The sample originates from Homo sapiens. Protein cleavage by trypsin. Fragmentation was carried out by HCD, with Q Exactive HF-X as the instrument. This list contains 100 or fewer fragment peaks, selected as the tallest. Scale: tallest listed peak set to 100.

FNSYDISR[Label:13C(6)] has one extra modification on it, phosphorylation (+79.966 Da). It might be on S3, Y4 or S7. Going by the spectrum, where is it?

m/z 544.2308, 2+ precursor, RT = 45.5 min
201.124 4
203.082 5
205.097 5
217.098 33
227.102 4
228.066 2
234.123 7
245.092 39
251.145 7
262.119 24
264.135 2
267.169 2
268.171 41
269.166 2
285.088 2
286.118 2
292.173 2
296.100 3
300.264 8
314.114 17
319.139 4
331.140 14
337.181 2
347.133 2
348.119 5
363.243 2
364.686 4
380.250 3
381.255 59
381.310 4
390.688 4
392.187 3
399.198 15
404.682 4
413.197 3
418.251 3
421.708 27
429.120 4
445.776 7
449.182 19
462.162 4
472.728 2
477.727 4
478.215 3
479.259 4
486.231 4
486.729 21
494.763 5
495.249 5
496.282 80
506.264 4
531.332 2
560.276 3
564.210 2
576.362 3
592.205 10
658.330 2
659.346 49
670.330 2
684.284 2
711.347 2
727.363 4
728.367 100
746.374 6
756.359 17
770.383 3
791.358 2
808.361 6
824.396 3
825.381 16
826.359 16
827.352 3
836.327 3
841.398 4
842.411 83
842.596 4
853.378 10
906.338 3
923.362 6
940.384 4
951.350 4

The modification is located at S3, i.e. FNS[Phospho]YDISR[Label:13C(6)]. The ion evidence from b3 at 429.120 and y5 at 659.346 matches a modified S3 and not a modification on Y4. The assignment to S3 agrees with y3 at 381.255, y4 at 496.282 and y5 at 659.346, while the assignment to S7 does not.

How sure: 99%
Peak annotations:
* 268.171 = y2
* 381.255 = y3
* 496.282 = y4
* 659.346 = y5
* 940.384 = y7
* 262.119 = b2
* 429.120 = b3
* 251.145 = y2-NH3
* 363.243 = y3-H2O
* 479.259 = y4-NH3
* 728.367 = y6-H3PO4
* 364.686 = y6-H3PO4++
* 842.411 = y7-H3PO4
* 923.362 = y7-NH3
* 421.708 = y7-H3PO4++
* 245.092 = b2-NH3
* 331.140 = b3-H3PO4
* 234.123 = a2
* 495.249 = parent-H3PO4++
* 201.124 = int(IS)